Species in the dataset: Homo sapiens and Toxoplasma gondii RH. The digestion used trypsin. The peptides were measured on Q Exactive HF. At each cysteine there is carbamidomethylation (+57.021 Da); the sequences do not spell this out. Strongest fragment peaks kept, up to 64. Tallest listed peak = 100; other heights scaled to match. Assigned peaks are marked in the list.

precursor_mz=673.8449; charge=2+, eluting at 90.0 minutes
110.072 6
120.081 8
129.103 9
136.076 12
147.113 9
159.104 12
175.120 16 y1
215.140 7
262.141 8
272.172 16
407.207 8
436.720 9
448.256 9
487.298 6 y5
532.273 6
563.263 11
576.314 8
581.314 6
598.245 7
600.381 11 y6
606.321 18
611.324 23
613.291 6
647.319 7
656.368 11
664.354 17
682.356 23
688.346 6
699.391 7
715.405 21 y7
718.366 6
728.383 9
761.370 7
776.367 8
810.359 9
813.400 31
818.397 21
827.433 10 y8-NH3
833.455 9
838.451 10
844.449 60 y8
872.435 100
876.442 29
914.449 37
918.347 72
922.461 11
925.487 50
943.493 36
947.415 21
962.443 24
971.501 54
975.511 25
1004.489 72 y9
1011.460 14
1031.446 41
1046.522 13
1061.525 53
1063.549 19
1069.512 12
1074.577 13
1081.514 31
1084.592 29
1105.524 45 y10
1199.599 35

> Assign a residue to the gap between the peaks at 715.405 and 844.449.
Subtraction gives 129.044, which matches the residue mass of glutamate (E) (129.043).

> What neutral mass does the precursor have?
It comes to 1345.675 Da, via (m/z − 1.00728) × 2.

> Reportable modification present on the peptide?
The answer is no.

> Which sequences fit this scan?
GALTCEDLAAAVR
Confidence in the match: very high

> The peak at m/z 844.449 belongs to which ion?
m/z 844.449 corresponds to y8, i.e. the last 8 residues (EDLAAAVR), charge 1+.